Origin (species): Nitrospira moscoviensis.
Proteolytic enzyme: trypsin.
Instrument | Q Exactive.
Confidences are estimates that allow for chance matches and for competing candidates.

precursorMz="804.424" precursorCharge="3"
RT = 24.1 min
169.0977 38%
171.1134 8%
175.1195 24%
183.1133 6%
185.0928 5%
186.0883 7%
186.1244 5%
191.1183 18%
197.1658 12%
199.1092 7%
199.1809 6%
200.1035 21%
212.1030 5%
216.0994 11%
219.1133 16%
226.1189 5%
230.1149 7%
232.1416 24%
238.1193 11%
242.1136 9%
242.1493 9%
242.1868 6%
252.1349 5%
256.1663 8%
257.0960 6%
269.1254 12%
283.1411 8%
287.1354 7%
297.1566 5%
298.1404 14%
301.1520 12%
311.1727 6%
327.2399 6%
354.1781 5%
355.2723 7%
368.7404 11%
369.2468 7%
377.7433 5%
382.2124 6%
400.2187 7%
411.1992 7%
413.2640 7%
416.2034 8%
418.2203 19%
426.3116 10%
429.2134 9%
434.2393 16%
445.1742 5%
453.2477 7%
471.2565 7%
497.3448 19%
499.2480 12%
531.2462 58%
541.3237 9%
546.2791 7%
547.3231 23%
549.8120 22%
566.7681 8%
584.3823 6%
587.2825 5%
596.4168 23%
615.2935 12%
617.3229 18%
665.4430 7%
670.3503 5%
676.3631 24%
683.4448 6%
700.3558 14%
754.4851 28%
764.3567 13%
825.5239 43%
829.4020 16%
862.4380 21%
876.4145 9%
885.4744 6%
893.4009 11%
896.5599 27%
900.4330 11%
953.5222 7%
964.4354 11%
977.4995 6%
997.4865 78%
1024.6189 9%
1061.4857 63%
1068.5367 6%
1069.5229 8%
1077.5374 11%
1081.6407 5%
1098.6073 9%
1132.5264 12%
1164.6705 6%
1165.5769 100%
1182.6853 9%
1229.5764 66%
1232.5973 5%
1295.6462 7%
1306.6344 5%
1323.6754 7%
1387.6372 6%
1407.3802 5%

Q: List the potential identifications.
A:
  KIIAAVSAAAQGTPAPAEM[Oxidation]AQWGR, 0.99

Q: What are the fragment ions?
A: 175.1195 y1, 232.1416 y2, 418.2203 y3, 546.2791 y4, 617.3229 y5, 764.3567 y6, 893.4009 y7, 964.4354 y8, 1061.4857 y9, 531.2462 y9++, 1132.5264 y10, 566.7681 y10++, 1229.5764 y11, 615.2935 y11++, 1387.6372 y13, 829.4020 y16++, 242.1868 b2, 355.2723 b3, 426.3116 b4, 497.3448 b5, 596.4168 b6, 683.4448 b7, 754.4851 b8, 377.7433 b8++, 825.5239 b9, 413.2640 b9++, 896.5599 b10, 1024.6189 b11, 1081.6407 b12, 541.3237 b12++, 1182.6853 b13, 700.3558 y6-CH4SO, 900.4330 y8-CH4SO, 997.4865 y9-CH4SO, 499.2480 y9-CH4SO++, 1165.5769 y11-CH4SO, 665.4430 b7-H2O, 368.7404 b8-H2O++, 1164.6705 b13-H2O, 169.0977 PA internal, 171.1134 AV internal, 186.0883 QG internal, 199.1092 TP internal, 200.1035 AQ internal, 212.1030 SAA-H2O internal, 230.1149 SAA internal, 242.1493 AAV internal, 256.1663 IAA internal, 269.1254 QGT-H2O internal, 287.1354 QGT internal, 298.1404 PAE internal, 301.1520 SAAA internal, 445.1742 PAEM[Oxidation] internal

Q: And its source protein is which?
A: Urate oxidase N-terminal domain-containing protein (NITMOv2_4065, A0A0K2GHX6), residues 145 to 168.

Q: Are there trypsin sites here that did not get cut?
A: Missed cleavages: 1; C-terminal to K1.